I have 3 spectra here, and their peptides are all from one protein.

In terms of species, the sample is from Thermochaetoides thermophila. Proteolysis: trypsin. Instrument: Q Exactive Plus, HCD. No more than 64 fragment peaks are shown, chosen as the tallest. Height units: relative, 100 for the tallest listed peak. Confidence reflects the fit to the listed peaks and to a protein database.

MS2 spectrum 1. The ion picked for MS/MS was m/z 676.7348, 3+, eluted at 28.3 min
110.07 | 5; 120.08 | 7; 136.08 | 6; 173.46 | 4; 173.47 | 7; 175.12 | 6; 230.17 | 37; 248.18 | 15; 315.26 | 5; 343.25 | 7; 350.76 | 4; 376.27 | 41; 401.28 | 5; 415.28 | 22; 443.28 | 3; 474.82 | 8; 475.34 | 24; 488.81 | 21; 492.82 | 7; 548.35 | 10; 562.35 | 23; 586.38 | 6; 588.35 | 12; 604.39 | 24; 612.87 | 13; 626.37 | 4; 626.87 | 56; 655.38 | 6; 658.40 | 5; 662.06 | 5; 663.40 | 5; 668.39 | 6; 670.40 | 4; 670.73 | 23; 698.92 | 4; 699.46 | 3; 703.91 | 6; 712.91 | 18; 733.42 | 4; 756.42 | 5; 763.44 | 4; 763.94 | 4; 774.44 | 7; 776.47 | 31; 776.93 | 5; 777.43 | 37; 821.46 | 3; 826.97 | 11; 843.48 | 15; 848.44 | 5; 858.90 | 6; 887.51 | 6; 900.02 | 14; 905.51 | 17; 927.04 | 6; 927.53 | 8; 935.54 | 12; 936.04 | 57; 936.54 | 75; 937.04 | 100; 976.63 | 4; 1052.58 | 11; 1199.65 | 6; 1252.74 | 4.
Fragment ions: 120.08 -> immonium F; 230.17 -> tag ion; 315.26 -> a1; 343.25 -> b1; 350.76 -> b2^2+; 376.27 -> y1; 415.28 -> b3^2+; 475.34 -> y2; 488.81 -> b4^2+; 562.35 -> b5^2+; 586.38 -> y3-H2O; 604.39 -> y3; 626.87 -> b6^2+; 658.40 -> y4-NH3; 668.39 -> b7-H2O^2+; 670.73 -> precursor-H2O^3+; 703.91 -> b8-H2O^2+; 712.91 -> b8^2+; 776.47 -> y5; 777.43 -> b9^2+; 826.97 -> b10^2+; 843.48 -> y10^2+; 905.51 -> y6; 976.63 -> b4; 1052.58 -> y7; 1199.65 -> y8; 1252.74 -> b6
Top hit: [TMT6plex]-IK[TMT6plex]EFFETAEVK[TMT6plex]
Conf.: 99%

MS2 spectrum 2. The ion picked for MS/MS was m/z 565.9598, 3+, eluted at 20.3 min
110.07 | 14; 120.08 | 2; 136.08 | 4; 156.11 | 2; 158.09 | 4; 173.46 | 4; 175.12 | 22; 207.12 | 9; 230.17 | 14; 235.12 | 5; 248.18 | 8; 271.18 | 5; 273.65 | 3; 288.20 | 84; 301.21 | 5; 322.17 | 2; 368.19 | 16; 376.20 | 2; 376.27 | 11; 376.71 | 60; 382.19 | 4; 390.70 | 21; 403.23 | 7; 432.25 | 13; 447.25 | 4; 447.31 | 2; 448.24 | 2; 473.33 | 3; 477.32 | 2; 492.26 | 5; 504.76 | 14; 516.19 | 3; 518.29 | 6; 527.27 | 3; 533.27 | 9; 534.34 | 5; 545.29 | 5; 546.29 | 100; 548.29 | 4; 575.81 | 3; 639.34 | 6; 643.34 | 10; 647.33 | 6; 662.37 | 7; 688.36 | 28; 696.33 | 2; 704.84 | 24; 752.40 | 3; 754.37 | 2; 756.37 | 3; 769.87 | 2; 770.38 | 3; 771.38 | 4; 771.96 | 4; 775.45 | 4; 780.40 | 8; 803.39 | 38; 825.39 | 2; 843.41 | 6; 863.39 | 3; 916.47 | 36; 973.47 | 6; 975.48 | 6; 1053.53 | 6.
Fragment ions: 110.07 -> immonium H; 158.09 -> y1-NH3; 175.12 -> y1; 207.12 -> internal PH-CO; 230.17 -> tag ion; 235.12 -> internal PH; 271.18 -> y2-NH3; 288.20 -> y2; 301.21 -> b1; 382.19 -> b5-NH3^2+; 390.70 -> b5^2+; 403.23 -> y3; 432.25 -> b2; 447.25 -> b6^2+; 504.76 -> b7^2+; 518.29 -> a3; 527.27 -> y9^2+; 533.27 -> b8^2+; 546.29 -> b3; 643.34 -> b4; 647.33 -> b10^2+; 688.36 -> y6; 696.33 -> b11-NH3^2+; 704.84 -> b11^2+; 752.40 -> a5; 780.40 -> b5; 803.39 -> y7; 916.47 -> y8; 1053.53 -> y9
Top hit: [TMT6plex]-AMNPHLDGLDDIR
Conf.: 99%

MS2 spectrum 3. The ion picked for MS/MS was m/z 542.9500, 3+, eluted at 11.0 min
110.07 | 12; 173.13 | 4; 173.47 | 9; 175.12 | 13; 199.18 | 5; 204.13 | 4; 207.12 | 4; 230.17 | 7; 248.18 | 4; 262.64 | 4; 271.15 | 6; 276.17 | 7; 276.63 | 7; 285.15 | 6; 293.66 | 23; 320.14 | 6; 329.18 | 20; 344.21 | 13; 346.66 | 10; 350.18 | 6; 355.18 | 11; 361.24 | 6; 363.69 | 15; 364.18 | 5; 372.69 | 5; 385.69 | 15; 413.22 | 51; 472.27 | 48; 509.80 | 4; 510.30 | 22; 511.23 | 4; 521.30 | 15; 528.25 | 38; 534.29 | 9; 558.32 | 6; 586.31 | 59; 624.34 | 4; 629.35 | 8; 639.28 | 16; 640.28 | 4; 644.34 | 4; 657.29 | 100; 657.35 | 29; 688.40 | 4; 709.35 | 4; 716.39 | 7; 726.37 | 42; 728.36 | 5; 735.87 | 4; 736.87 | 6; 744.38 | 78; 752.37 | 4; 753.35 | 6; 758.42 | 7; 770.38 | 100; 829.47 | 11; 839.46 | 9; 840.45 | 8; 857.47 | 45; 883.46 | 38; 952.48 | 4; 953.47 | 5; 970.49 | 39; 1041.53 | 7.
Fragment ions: 110.07 -> immonium H; 175.12 -> y1; 207.12 -> y3^2+; 230.17 -> tag ion; 276.17 -> y2; 320.14 -> y5-H2O^2+; 344.21 -> b1; 385.69 -> y6^2+; 413.22 -> y3; 472.27 -> b2; 511.23 -> y4-NH3; 528.25 -> y4; 558.32 -> a3; 586.31 -> b3; 629.35 -> a4; 639.28 -> y5-H2O; 657.29 -> y5; 657.35 -> b4; 716.39 -> a5; 726.37 -> b5-H2O; 744.38 -> b5; 752.37 -> y6-H2O; 753.35 -> y6-NH3; 770.38 -> y6; 829.47 -> a6; 839.46 -> b6-H2O; 840.45 -> b6-NH3; 857.47 -> b6; 883.46 -> y7; 952.48 -> y8-H2O; 953.47 -> y8-NH3; 970.49 -> y8; 1041.53 -> y9
Top hit: [TMT6plex]-NQNASLIEDHTR
Conf.: 99%

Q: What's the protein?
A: TOG domain-containing protein (CTHT_0020330, G0S3A7, Chaetomium thermophilum).

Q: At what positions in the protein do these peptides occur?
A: AMNPHLDGLDDIR (479-491), IKEFFETAEVK (495-505), NQNASLIEDHTR (695-706).

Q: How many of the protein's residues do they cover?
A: 36 of its 929 residues (4%).